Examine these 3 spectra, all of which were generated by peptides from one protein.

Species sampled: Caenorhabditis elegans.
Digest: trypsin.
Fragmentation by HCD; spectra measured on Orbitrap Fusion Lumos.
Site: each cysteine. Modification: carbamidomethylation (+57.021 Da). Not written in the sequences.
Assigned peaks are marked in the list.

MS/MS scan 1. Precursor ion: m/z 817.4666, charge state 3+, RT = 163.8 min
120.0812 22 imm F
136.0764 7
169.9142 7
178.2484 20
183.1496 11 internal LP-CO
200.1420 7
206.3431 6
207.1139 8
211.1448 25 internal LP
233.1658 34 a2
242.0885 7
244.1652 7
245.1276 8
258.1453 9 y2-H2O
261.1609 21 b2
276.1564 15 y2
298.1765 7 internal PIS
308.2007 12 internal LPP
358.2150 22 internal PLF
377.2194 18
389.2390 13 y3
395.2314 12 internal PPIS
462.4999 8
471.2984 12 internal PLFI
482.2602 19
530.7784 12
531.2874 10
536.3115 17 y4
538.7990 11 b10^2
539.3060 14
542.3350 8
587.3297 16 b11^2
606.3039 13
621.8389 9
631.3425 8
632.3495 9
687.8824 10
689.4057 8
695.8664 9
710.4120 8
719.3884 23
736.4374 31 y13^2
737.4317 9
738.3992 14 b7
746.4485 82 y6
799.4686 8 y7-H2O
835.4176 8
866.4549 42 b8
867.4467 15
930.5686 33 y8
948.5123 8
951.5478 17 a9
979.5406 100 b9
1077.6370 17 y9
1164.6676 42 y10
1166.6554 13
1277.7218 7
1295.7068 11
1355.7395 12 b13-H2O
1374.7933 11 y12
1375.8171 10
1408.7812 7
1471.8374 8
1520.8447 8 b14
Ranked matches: {"LFSGPVHQLPPISFIAPLFIEK": 0.99}

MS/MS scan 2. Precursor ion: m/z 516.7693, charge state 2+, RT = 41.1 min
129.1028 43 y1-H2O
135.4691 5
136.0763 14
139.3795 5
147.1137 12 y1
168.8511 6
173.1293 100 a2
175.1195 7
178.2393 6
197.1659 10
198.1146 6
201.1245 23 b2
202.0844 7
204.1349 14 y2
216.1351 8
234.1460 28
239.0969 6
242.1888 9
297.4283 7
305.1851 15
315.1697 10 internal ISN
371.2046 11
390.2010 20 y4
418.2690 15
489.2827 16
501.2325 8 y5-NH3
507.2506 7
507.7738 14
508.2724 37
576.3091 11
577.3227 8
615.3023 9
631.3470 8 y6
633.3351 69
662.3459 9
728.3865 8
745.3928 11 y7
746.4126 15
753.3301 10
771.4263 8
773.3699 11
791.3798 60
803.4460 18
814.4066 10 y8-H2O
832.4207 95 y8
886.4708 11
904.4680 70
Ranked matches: {"SISNIQADGK": 0.99}
Probably co-isolated: KLEEDLASK, 2+, precursor 516.78. Ions: 234.1460 [y2], 242.1888 [b2], 305.1851 [y3], 418.2690 [y4], 615.3023 [b5], 728.3865 [b6], 791.3798 [y7], 904.4680 [y8]

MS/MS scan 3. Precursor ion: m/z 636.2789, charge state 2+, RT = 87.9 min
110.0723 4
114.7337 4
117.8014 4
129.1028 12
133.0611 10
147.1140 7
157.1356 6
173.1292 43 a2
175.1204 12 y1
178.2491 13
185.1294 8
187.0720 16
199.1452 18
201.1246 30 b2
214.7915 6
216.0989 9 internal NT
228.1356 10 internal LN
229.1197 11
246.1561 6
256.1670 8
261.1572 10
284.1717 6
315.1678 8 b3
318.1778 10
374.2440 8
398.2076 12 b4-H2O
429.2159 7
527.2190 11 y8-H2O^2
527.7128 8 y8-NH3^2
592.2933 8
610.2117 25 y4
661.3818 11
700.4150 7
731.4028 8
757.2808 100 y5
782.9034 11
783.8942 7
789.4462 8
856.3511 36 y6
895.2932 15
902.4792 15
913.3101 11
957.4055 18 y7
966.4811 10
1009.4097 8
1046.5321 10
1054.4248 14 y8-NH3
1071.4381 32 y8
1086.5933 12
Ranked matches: {"SLNTVFCCDR": 0.99}

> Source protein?
WD_REPEATS_REGION domain-containing protein (CELE_F49D11.10, A7DT40).

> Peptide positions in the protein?
SLNTVFCCDR (340-349), SISNIQADGK (505-514), LFSGPVHQLPPISFIAPLFIEK (696-717).

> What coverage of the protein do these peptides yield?
42 of 727 residues covered (6%).